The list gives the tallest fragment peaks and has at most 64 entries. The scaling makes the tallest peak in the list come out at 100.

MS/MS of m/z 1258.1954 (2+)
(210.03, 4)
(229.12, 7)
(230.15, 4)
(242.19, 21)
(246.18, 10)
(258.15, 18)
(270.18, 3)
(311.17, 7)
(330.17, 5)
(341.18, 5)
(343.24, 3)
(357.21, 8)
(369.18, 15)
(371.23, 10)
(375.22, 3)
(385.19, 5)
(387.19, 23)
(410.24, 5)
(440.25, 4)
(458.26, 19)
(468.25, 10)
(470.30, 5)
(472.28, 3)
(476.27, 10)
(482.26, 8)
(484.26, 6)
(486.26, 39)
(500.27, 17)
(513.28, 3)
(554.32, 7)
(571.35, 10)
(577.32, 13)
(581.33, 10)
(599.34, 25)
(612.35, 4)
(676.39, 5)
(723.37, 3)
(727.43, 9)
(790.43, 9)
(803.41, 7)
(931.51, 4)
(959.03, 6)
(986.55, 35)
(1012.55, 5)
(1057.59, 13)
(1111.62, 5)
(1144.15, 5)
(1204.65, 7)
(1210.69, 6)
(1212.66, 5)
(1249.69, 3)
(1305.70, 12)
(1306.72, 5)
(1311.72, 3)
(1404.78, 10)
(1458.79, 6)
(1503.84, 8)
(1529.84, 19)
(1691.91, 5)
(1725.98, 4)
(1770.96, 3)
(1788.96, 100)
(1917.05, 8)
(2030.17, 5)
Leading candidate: VETGVLKPGMVVTFAPVNVTTEVK (firm, 99%)
Chemical formula: C114H191N27O34S | Monoisotopic mass: 2514.3767 Da | Mass error: -0.2 ppm | Intensity explained: 86% | Backbone bonds with an ion: 19 of 23 | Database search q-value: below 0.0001 | Measured neutral mass: 2514.376 Da | Residues the ladder does not order: V1-E2, G9-M10, P16-V17, V23-K24
Identified fragments: 229.12 -> b2, 242.19 -> internal-LK, 246.18 -> y2, 258.15 -> internal-TGV, 270.18 -> internal-GVL, 311.17 -> internal-PVN, 330.17 -> b3, 357.21 -> y3-H2O, 369.18 -> b4-H2O, 371.23 -> internal-TGVL, 375.22 -> y3, 385.19 -> internal-PGMV, 387.19 -> b4, 410.24 -> internal-PVNV, 458.26 -> y4-H2O, 468.25 -> b5-H2O, 476.27 -> y4, 484.26 -> internal-PGMVV, 486.26 -> b5, 571.35 -> a6, 577.32 -> y5, 581.33 -> b6-H2O, 599.34 -> b6, 676.39 -> y6, 727.43 -> b7, 790.43 -> y7, 959.03 -> y18++, 986.55 -> y9, 1012.55 -> b10, 1057.59 -> y10, 1111.62 -> b11, 1144.15 -> y22++, 1204.65 -> y11, 1210.69 -> b12, 1249.69 -> precursor-NH3++, 1305.70 -> y12, 1311.72 -> b13, 1404.78 -> y13, 1458.79 -> b14, 1503.84 -> y14, 1529.84 -> b15, 1691.91 -> y16, 1725.98 -> b17, 1770.96 -> y17-H2O, 1788.96 -> y17, 1917.05 -> y18

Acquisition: Species of origin: Homo sapiens. Sample details: material: reconstructed human epidermis; treatment: phthalic anhydride (13C). The digesting enzyme was trypsin. The instrument was Q Exactive HF.